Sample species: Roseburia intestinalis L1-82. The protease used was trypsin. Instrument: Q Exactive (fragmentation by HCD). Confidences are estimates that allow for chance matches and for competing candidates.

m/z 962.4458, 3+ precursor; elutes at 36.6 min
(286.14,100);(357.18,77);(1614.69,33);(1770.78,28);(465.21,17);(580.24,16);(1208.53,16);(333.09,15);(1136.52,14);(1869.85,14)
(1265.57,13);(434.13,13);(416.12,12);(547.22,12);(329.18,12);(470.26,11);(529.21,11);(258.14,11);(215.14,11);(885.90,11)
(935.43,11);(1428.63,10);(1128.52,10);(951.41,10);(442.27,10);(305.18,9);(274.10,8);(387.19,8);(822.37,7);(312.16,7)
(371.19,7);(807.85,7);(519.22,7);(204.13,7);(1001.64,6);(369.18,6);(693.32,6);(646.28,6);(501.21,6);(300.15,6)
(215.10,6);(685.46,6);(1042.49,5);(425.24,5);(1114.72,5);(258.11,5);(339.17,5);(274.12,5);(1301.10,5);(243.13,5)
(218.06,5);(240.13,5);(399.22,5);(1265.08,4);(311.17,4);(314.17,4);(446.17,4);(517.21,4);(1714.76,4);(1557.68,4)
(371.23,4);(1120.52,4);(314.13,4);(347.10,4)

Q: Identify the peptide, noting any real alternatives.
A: ADVAIC[Carbamidomethyl]GDTIVGVGEYEGKEEIDC[Carbamidomethyl]TGK
P(correct): 0.99

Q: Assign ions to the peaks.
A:
204.13 → y2
215.10 → int. DV
215.14 → int. TI
218.06 → int. C[Carbamidomethyl]G
243.13 → int. EI
258.14 → a3
274.10 → int. GDT
286.14 → b3
305.18 → y3
329.18 → a4
333.09 → int. C[Carbamidomethyl]GD
339.17 → b4-H2O
357.18 → b4
369.18 → int. KEE-H2O
371.23 → int. TIVG
387.19 → int. KEE
399.22 → int. DVAI
434.13 → int. C[Carbamidomethyl]GDT
442.27 → a5
446.17 → int. IC[Carbamidomethyl]GD
465.21 → y4
470.26 → b5
580.24 → y5
693.32 → y6
807.85 → y14++
822.37 → y7
885.90 → y16++
935.43 → y17++
951.41 → y8
1042.49 → y19++
1128.52 → y21++
1136.52 → y10
1208.53 → y22++
1265.08 → y23++
1265.57 → y11
1428.63 → y12
1557.68 → y13
1614.69 → y14
1770.78 → y16
1869.85 → y17

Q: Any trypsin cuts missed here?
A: 1; cleavage was missed after K19.

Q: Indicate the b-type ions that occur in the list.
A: b3, b4 and b5.

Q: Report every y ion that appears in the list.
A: y2, y3, y4, y5, y6, y7, y8, y10, y11, y12, y13, y14, y16, y17, y19, y21, y22 and y23.